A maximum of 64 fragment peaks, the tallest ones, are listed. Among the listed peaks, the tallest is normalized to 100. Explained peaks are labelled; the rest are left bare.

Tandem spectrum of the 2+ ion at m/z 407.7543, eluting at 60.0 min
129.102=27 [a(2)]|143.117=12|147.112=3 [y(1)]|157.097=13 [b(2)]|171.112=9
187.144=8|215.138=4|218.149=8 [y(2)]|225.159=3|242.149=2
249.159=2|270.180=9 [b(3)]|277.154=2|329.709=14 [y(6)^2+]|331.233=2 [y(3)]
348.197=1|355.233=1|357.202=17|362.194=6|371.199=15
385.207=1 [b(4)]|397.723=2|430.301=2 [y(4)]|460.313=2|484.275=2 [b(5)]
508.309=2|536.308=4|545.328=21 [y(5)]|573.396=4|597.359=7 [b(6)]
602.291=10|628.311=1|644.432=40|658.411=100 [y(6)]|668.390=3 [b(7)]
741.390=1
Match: GVIDVLAK - 99%

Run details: The sample was digested using trypsin. Mass spectrometer: LTQ Orbitrap Velos. Fragmentation method: CID.